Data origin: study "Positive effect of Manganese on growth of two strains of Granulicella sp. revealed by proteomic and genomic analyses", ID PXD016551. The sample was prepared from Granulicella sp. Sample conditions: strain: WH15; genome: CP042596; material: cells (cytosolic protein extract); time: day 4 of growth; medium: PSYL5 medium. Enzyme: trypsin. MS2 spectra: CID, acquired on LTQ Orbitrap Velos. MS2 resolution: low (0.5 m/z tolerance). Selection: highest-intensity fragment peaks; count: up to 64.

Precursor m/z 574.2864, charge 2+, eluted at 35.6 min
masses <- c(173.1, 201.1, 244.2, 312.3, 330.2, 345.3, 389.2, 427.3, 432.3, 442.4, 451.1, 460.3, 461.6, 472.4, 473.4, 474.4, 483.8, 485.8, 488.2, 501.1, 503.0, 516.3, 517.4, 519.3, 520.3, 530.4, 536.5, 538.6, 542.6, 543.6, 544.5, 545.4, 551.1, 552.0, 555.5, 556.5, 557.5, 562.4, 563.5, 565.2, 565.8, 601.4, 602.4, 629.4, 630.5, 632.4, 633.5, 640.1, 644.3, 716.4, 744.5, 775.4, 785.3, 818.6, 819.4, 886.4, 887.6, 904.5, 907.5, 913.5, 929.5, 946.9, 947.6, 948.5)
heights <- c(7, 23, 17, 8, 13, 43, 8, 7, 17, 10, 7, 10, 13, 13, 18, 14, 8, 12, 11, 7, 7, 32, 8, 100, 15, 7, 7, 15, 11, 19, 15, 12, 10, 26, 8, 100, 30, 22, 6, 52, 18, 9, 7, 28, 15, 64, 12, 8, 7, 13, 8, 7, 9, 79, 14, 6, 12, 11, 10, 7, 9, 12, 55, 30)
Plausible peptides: {"AEEWISSTPK": 0.99}
Chemical formula: C51H78N12O18
Calculated mass: 1146.5557 Da
Mass error: +2.2 ppm
Intensity explained: 57%
Backbone bonds with an ion: 7 of 9
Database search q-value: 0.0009
Peak identities: 519.3 -> y5, 818.6 -> y7, 632.4 -> y6, 947.6 -> y8, 565.2 -> parent-H2O++, 345.3 -> y3, 516.3 -> b4, 948.5 -> y8 13C, 629.4 -> b5, 201.1 -> b2, 432.3 -> y4, 244.2 -> y2, 520.3 -> y5 13C, 630.5 -> b5 13C, 819.4 -> y7 13C, 716.4 -> b6, 330.2 -> b3, 633.5 -> y6 13C, 488.2 -> a4, 904.5 -> b8, 929.5 -> y8-H2O, 312.3 -> b3-H2O, 517.4 -> b4 13C, 775.4 -> a7, 173.1 -> a2, 886.4 -> b8-H2O